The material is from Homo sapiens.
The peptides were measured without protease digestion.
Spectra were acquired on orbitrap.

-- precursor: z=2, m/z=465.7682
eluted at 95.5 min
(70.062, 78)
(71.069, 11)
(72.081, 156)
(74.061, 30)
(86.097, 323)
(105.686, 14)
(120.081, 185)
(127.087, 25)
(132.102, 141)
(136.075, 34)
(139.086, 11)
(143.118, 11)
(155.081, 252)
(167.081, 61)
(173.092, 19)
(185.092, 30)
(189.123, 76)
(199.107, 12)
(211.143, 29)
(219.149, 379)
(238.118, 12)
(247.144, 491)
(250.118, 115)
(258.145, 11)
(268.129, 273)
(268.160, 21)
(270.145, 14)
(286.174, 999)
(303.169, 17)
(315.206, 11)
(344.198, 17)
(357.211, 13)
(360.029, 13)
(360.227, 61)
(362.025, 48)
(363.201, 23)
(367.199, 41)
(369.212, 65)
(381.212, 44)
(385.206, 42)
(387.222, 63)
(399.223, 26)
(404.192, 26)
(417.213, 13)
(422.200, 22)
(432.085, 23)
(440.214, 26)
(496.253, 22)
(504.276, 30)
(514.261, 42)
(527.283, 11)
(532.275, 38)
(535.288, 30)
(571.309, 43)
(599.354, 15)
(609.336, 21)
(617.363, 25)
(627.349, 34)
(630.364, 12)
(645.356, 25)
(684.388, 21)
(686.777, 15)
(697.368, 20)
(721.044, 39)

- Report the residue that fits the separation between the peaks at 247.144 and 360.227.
  A difference of 113.083 is observed; it matches leucine or isoleucine (L/I), residue mass 113.084.

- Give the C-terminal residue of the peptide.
  It is leucine or isoleucine (L/I).

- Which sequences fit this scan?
  VFLPSTPGL
Reliability: 0.99

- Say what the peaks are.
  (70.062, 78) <?>
(71.069, 11) <?>
(72.081, 156) <immonium V>
(74.061, 30) <immonium T>
(86.097, 323) <immonium L/I>
(105.686, 14) <?>
(120.081, 185) <immonium F>
(127.087, 25) <int. PG-CO>
(132.102, 141) <y1>
(136.075, 34) <?>
(139.086, 11) <?>
(143.118, 11) <?>
(155.081, 252) <int. PG>
(167.081, 61) <int. PS-H2O>
(173.092, 19) <?>
(185.092, 30) <int. PS>
(189.123, 76) <y2>
(199.107, 12) <int. TP>
(211.143, 29) <int. LP>
(219.149, 379) <a2>
(238.118, 12) <?>
(247.144, 491) <b2>
(250.118, 115) <?>
(258.145, 11) <?>
(268.129, 273) <?>
(268.160, 21) <?>
(270.145, 14) <?>
(286.174, 999) <y3>
(303.169, 17) <?>
(315.206, 11) <?>
(344.198, 17) <?>
(357.211, 13) <?>
(360.029, 13) <?>
(360.227, 61) <b3>
(362.025, 48) <?>
(363.201, 23) <?>
(367.199, 41) <?>
(369.212, 65) <y4-H2O>
(381.212, 44) <?>
(385.206, 42) <?>
(387.222, 63) <y4>
(399.223, 26) <int. LPST>
(404.192, 26) <?>
(417.213, 13) <?>
(422.200, 22) <?>
(432.085, 23) <?>
(440.214, 26) <int. PSTPG>
(496.253, 22) <?>
(504.276, 30) <?>
(514.261, 42) <?>
(527.283, 11) <?>
(532.275, 38) <?>
(535.288, 30) <?>
(571.309, 43) <y6>
(599.354, 15) <?>
(609.336, 21) <?>
(617.363, 25) <a6>
(627.349, 34) <b6-H2O>
(630.364, 12) <?>
(645.356, 25) <b6>
(684.388, 21) <y7>
(686.777, 15) <?>
(697.368, 20) <?>
(721.044, 39) <?>

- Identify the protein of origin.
  Transmembrane emp24 domain-containing protein 4 (TMED4, Q7Z7H5), residues 67 to 75.

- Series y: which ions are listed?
  y1, y2, y3, y4, y6 and y7.

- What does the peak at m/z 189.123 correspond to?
  It is y2 at m/z 189.123: the last 2 residues (GL), charge 1+.

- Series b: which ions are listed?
  b2, b3 and b6.